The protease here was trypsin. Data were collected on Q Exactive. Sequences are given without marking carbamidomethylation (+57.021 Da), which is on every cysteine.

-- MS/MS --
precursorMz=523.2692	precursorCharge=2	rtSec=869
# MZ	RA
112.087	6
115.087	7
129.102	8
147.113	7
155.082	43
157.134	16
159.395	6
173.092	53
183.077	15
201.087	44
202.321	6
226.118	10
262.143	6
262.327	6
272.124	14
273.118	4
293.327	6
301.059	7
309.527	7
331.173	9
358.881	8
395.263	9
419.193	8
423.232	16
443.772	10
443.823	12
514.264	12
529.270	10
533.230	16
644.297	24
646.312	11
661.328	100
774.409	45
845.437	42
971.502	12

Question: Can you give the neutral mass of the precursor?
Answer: 1044.524 Da; that is (m/z − 1.00728) times 2.

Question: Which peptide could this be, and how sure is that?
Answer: EAALNERDK
ID confidence: 99%

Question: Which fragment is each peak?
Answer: {"147.113": "y1", "262.143": "y2", "661.328": "y5", "331.173": "y5(2+)", "774.409": "y6", "845.437": "y7", "423.232": "y7(2+)", "201.087": "b2", "272.124": "b3", "129.102": "y1-H2O", "529.270": "y4-H2O", "644.297": "y5-NH3", "183.077": "b2-H2O", "173.092": "a2", "514.264": "prec-H2O(2+)", "112.087": "imm(R-NH3)"}